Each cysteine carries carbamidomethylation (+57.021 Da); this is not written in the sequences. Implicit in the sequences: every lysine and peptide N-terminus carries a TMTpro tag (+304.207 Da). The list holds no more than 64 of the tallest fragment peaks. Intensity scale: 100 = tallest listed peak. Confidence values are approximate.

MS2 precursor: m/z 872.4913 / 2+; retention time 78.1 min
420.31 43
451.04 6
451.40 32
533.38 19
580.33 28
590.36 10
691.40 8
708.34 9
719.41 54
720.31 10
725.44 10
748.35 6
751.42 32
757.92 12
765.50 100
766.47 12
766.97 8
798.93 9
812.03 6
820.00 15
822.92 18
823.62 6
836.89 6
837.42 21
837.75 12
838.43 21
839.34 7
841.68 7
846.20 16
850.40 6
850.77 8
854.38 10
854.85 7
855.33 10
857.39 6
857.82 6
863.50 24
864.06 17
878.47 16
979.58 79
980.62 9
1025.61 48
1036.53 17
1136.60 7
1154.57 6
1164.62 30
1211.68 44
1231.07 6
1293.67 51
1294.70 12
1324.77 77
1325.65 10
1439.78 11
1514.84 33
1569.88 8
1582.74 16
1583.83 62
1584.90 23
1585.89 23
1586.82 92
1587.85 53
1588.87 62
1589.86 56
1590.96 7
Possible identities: {"DLGEFIGQEK": "99%"}
Mods: only the fixed ones | Elemental formula: C66[13C]14H128N14[15N]4O24 | Precursor error: -1.1 ppm | Intensity explained: 50% | Bond coverage: 9 of 9 | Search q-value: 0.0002 | Protein's organism: Streptomyces formicae | Measured neutral mass: 1742.968 Da
Interpreted peaks:
b1 420.31
y1 451.40
b2 533.38
y2 580.33
b3 590.36
y3 708.34
b4 719.41
b4 iso1 720.31
y4-17 748.35
y4 765.50
y4 iso1 766.47
precursor-18(2+) 863.50
y5 878.47
b6 979.58
b6 iso1 980.62
y6 1025.61
b7 1036.53
y7 1154.57
b8 1164.62
y8 1211.68
b9 1293.67
b9 iso1 1294.70
y9 1324.77
y9 iso1 1325.65

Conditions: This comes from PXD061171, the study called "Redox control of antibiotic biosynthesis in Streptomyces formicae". Species: Streptomyces formicae. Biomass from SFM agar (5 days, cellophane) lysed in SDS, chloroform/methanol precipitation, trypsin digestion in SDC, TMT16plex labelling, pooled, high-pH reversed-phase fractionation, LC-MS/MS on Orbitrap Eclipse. The protease used was trypsin. Spectra were acquired by CID fragmentation; the instrument was Orbitrap Eclipse. Low-resolution MS/MS; allow 0.5 m/z on fragment masses.